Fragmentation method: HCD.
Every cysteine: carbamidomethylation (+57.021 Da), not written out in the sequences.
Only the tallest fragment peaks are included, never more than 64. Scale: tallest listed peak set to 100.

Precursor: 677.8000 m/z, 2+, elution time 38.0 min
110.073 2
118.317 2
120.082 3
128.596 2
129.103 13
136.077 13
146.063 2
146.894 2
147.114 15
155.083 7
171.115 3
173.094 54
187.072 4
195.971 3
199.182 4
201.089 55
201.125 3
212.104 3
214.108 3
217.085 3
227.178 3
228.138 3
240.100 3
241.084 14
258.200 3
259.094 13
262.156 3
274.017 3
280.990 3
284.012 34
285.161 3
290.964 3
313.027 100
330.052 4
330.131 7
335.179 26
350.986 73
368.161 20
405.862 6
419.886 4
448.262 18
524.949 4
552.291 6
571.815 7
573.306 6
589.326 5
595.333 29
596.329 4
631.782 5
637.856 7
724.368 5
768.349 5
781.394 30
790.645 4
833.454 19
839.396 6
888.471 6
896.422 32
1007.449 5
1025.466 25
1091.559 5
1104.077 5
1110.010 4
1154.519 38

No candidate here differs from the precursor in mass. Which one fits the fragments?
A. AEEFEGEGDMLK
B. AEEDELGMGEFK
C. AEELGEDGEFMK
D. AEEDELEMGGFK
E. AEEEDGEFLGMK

E - AEEEDGEFLGMK.

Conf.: 0.99
Fragment matches: 147.114 [y1]; 335.179 [y3]; 448.262 [y4]; 595.333 [y5]; 724.368 [y6]; 781.394 [y7]; 896.422 [y8]; 1025.466 [y9]; 1154.519 [y10]; 201.089 [b2]; 330.131 [b3]; 129.103 [y1-H2O]; 1007.449 [y9-H2O]; 173.094 [a2]; 171.115 [LG internal]; 187.072 [GE internal]; 241.084 [EE-H2O internal]; 259.094 [EE internal]; 120.082 [F immonium]